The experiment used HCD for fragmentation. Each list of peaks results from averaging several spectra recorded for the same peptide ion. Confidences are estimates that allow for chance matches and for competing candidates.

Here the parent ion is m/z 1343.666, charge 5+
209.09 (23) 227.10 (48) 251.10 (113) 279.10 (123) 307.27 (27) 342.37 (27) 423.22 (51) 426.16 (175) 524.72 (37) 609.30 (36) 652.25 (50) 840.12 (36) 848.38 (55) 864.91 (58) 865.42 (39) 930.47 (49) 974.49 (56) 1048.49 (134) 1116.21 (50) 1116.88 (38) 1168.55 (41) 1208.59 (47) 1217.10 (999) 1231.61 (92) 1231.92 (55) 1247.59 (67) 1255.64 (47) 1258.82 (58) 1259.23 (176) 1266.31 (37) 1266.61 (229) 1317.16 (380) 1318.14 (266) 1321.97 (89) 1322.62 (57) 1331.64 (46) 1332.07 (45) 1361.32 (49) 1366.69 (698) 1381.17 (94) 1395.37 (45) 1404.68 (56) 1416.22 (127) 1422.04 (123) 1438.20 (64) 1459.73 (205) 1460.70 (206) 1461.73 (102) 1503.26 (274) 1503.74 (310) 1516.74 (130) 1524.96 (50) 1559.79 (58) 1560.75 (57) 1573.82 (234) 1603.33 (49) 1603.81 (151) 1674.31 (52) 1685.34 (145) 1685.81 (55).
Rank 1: DYFPEPVTVSWN(deam)SGALTSGVHTFPAVLQSSGLYSLSSVVTVPSSSLGTQTYIC(cam)NVNHKPSNTK
Confidence: medium, 65%
Other possibilities: DYFPEPVTVSWNSGALTSGVHTFPAVLQ(deam)SSGLYSLSSVVTVPSSSLGTQTYIC(cam)NVNHKPSNTK [very low, 25%]
Annotated peaks, assuming the first: 209.09 -> int(PE-H2O), 227.10 -> int(PE), 251.10 -> a_2, 279.10 -> b_2, 423.22 -> int(PEPV), 426.16 -> b_3, 652.25 -> b_5, 848.38 -> b_7, 1048.49 -> b_9, 1168.55 -> y_21++, 1208.59 -> y_22-NH3++, 1217.10 -> y_22++, 1247.59 -> b_23++, 1266.61 -> y_23++, 1317.16 -> y_24++, 1322.62 -> b_25-H2O++, 1331.64 -> b_25++, 1366.69 -> y_25++, 1381.17 -> b_26++, 1416.22 -> y_26++, 1459.73 -> y_27++, 1503.26 -> y_28++, 1503.74 -> y_28++ isotope, 1559.79 -> y_29++, 1603.33 -> y_30++, 1603.81 -> y_30++ isotope